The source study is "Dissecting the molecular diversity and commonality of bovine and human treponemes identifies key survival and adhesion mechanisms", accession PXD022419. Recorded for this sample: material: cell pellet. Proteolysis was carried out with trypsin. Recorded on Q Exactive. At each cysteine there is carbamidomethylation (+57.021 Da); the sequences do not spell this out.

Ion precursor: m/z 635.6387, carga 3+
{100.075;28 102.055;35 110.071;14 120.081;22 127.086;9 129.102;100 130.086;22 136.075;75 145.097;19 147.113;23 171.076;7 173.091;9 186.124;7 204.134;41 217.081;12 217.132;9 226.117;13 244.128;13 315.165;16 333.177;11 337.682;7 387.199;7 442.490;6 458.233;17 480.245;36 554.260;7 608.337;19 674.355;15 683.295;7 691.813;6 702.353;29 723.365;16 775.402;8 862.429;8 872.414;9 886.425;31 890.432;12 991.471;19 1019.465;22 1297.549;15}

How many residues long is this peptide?
16 residues.

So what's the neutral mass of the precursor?
Neutral mass = 3 × (m/z − 1.00728) = 1903.894 Da.

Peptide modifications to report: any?
No modifications to list.

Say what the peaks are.
- 147.11: y_1 +K
- 204.13: y_2 +G
- 333.18: y_3 +E
- 480.25: y_4 +F
- 608.34: y_5 +K
- 723.37: y_6 +D
- 886.43: y_7 +Y
- 173.09: b_2 +AT
- 458.23: b_4 +ER
- 702.35: b_6 +PF
- 890.43: b_8 +TS
- 1019.47: b_9 +E
- 1297.55: b_11 +YD
- 129.10: y_1-H2O
- 130.09: y_1-NH3
- 186.12: y_2-H2O
- 315.17: y_3-H2O
- 872.41: b_8-H2O
- 145.10: a_2
- 674.36: a_6
- 217.08: int SE
- 244.13: int DK
- 387.20: int TER
- 554.26: int YDKF
- 102.06: immonium E
- 120.08: immonium F
- 136.08: immonium Y

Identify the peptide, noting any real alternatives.
ATERPFTSEYDKFEGK (99%)

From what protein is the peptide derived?
Multifunctional fusion protein (msrB, A0AA87NRN5, Treponema medium), residues 240 to 255.

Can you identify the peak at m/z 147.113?
Ion y_1 is the peak at m/z 147.113: the last residue (K), charge 1+.

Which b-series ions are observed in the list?
b2, b4, b6, b8, b9 and b11.

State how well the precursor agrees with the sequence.
The m/z should be 635.6390 in theory, so the error is -0.5 ppm.